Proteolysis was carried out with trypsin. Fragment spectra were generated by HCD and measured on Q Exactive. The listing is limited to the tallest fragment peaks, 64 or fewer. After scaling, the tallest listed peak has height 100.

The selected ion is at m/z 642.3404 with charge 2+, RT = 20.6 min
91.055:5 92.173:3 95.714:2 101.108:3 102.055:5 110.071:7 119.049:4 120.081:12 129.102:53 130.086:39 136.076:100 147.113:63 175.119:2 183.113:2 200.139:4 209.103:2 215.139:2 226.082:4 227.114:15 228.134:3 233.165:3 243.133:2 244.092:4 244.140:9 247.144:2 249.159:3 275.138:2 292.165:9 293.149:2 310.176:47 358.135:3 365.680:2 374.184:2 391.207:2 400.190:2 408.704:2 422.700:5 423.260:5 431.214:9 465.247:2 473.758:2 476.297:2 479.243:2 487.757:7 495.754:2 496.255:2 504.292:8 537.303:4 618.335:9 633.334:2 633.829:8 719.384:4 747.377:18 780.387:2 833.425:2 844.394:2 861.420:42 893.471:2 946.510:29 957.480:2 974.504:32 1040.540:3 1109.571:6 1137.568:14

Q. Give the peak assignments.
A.
101.108: imm(K)
102.055: imm(E)
120.081: imm(F)
129.102: y1-18
130.086: y1-17
136.076: imm(Y)
147.113: y1
200.139: LN-28 internal
226.082: NE-18 internal
227.114: b2-17
228.134: LN internal
244.092: NE internal
244.140: b2
292.165: y2-18
293.149: y2-17
310.176: y2
358.135: NEN internal
365.680: b6-17^2
374.184: b3-17
391.207: b3
422.700: b7-17^2
423.260: y3
431.214: b7^2
476.297: a4
479.243: b8-17^2
487.757: b8^2
504.292: b4
537.303: y4
618.335: b5
633.334: p-18^2
633.829: p-17^2
719.384: a6
747.377: b6
780.387: y6
833.425: a7
844.394: b7-17
861.420: b7
893.471: y7
946.510: a8
957.480: b8-17
974.504: b8
1040.540: y8
1109.571: a9
1137.568: b9

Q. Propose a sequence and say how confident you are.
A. SRFLNENLYK
Confidence in the match: high

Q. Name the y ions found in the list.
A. y1, y2, y3, y4, y6, y7 and y8.